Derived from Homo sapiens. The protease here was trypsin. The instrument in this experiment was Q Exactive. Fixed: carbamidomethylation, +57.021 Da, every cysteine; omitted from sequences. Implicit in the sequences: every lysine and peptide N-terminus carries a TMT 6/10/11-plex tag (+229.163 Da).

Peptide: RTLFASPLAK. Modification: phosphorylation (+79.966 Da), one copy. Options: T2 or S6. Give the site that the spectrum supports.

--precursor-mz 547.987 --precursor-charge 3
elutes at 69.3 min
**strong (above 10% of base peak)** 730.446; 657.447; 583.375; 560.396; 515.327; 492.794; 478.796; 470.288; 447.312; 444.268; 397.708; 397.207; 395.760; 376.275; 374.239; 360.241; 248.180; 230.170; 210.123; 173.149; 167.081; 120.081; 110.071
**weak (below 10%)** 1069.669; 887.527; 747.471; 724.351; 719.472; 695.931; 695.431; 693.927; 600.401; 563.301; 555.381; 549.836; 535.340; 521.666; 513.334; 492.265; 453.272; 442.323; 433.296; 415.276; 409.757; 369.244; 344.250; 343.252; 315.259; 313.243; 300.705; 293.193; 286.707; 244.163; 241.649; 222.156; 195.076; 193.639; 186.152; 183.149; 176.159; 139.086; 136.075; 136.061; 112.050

S6 is the modified position, so the peptide reads RTLFAS(ph)PLAK. The site that agrees with b2^2 at 244.163, b4^2 at 374.239 and b4 at 747.471 is S6 and not T2.

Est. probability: 99%
Marked peaks:
120.081  immonium F
193.639  b1^2
230.170  intact tag
244.163  b2^2
300.705  b3^2
374.239  b4^2
376.275  y1
409.757  b5^2
444.268  b6-H3PO4^2
447.312  y2
470.288  b2-NH3
492.794  b7-H3PO4^2
515.327  precursor-H3PO4^3
560.396  y3
583.375  b3-NH3
600.401  b3
657.447  y4
719.472  a4
730.446  b4-NH3
747.471  b4
887.527  b6-H3PO4